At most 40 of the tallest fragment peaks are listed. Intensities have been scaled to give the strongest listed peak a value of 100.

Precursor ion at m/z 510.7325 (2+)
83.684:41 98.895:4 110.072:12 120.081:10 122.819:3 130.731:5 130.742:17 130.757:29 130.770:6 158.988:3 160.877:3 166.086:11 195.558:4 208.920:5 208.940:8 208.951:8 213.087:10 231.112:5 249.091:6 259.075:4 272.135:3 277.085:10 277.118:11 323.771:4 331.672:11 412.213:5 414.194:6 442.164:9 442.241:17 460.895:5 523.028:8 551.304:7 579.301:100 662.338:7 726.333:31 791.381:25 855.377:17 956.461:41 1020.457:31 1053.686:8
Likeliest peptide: DRVAHM[Oxidation]EF [very high, 99%]
Modifications: oxidation on M6
Calculated mass: 1019.4495 Da
Mass error: +1.0 ppm
Explained intensity: 57%
From protein: Spectrin beta chain, non-erythrocytic 1 (SPTBN1, Q01082)
Position in protein: 611-618
Protein's organism: Homo sapiens
Neutral mass: 1019.450 Da
Fragment assignments:
83.684 41 none
98.895 4 none
110.072 12 imm H
120.081 10 imm F
122.819 3 none
130.731 5 none
130.742 17 none
130.757 29 none
130.770 6 none
158.988 3 none
160.877 3 none
166.086 11 y1
195.558 4 none
208.920 5 none
208.940 8 none
208.951 8 none
213.087 10 none
231.112 5 none
249.091 6 int M[Oxidation]E-CO
259.075 4 int M[Oxidation]E-H2O
272.135 3 b2
277.085 10 int M[Oxidation]E
277.118 11 y2-H2O
323.771 4 none
331.672 11 none
412.213 5 none
414.194 6 none
442.164 9 y3
442.241 17 b4
460.895 5 none
523.028 8 none
551.304 7 a5
579.301 100 b5
662.338 7 b6-CH4SO
726.333 31 b6
791.381 25 b7-CH4SO
855.377 17 b7
956.461 41 none
1020.457 31 precursor
1053.686 8 none

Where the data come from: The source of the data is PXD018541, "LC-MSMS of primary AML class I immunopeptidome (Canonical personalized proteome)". The sample was taken from Homo sapiens. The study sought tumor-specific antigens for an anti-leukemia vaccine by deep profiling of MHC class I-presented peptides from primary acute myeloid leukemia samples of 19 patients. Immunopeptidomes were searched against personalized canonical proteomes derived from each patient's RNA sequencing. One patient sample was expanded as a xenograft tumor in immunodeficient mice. About 98 million thawed leukemic blasts were snap-frozen. MHC class I peptides were immunopurified and analysed by label-free LC-MS/MS on a Q Exactive HF, mostly in two technical replicates per sample. Sample conditions: material: leukemic blasts; clinical group: acute myeloid leukemia; extract: MHC class I peptides. Enzyme: none (no digestion step). Instrument of acquisition: Q Exactive HF.